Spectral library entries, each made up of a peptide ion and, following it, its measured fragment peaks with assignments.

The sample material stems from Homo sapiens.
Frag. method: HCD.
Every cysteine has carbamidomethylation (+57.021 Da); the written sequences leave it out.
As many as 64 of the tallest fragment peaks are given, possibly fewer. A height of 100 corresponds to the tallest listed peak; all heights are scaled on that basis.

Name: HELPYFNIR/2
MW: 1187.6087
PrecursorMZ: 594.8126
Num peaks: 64
110.07 2
110.07 39 imm H
120.08 5 imm F
136.08 2 imm Y
138.07 1
173.13 7
175.12 12 y1
176.08 7
185.17 14
194.09 3
200.14 3
201.12 3
204.08 2
209.09 2
213.16 8
221.08 2
221.10 15
222.09 3
233.13 3 int(PY-CO)
239.11 19 a2
249.10 24 b2-H2O
261.12 3 int(PY)
262.12 2 int(FN)
267.11 61 b2
271.18 2 y2-NH3
277.12 2
285.01 6
288.20 3 y2
299.06 2
316.18 2
317.16 1
341.22 2
344.17 15
349.15 2
355.07 10
357.07 7
362.18 72 b3-H2O
380.19 6 b3
385.22 2 y3-NH3
405.22 2 y6^2+
408.19 3 int(PYF)
420.19 2
479.76 8
522.23 6 int(PYFN)
522.30 3
538.32 3
549.32 5 y4
607.32 2
635.32 6 int(PYFNI)
712.38 3 y5
738.01 2
749.39 2
751.42 3
792.41 6 y6-NH3
793.40 2
809.43 100 y6
811.43 2
848.46 42
888.48 2
904.51 2
905.49 6 y7-NH3
922.52 62 y7
988.55 2
1051.56 27 y8
Probability: 0.99

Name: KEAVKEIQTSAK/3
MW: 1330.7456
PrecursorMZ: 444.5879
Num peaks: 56
102.05 9 imm E
107.41 5
110.07 14
110.53 4
125.36 5
129.10 100 y1-H2O
130.05 5
130.09 11 y1-NH3
136.08 15
143.12 12
147.11 15 y1
154.05 4
156.07 7
159.63 4
170.97 5
182.08 15
185.09 5
190.63 5
195.11 5
201.12 8 y2-NH3
203.10 8
215.14 6
218.15 6 y2
231.10 6
240.13 9 b2-H2O
295.12 5
305.18 6 y3
334.68 7 b6-NH3^2+
382.21 5
385.19 8
406.23 9 y4
423.89 6
428.25 11 b4
438.91 13 prec-NH3^3+
452.76 12 y8^2+
458.70 5
483.80 4
500.61 5
517.27 5 y5-NH3
525.80 5
529.30 6 y10-NH3^2+
534.29 16 y5
537.81 13 y10^2+
593.33 15 b11^2+
602.33 15 y11^2+
602.83 15 y11^2+ isotope
617.94 4
641.70 4
647.37 16 y6
732.82 4
776.42 8 y7
862.42 5
888.79 5
904.52 10 y8
1039.89 5
1218.78 6
Probability: 0.99

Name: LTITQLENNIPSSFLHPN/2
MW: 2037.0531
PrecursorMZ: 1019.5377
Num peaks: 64
101.07 5 imm Q
110.07 10 imm H
120.08 11 imm F
136.08 10
137.12 3
155.13 3
173.13 6
185.13 9
187.14 8 a2
197.13 11 b2-H2O
201.12 7
215.14 20 b2
230.11 35 y2
235.12 6 int(HP)
242.15 4 int(QL)
298.18 8 int(IPS)
302.15 3
310.21 14 b3-H2O
325.19 8 int(NIP)
328.22 4 b3
342.18 5 int(NNI)
343.20 12 int(ITQ)
349.16 6 y3-H2O
367.17 12 y3
411.26 9 b4-H2O
426.24 5
429.27 9 b4
456.28 3 int(ITQL)
472.24 5 int(TQLE)
485.25 5 int(SFLH)
521.31 7
522.29 5
532.28 4
539.32 17 b5-H2O
540.32 5
557.33 8 b5
627.32 6 y5
641.34 11
651.33 6
652.40 6 b6-H2O
653.39 6 b6-NH3
669.34 52 int(PSSFLH)
670.33 17
714.35 5 y6
782.42 6 b7-NH3
796.39 5 y14-H2O^2+
801.39 7 y7
813.40 6
881.42 6 y8-NH3
896.47 6 b8-NH3
898.44 100 y8
900.44 7
982.51 3
1010.52 10 prec-H2O^2+
1011.53 17 y9
1012.51 8
1027.53 5 b9
1125.56 7 y10
1139.54 3
1140.61 7 b10
1239.64 10
1240.60 7
1368.64 12 y12
1481.71 8 y13
Probability: 0.99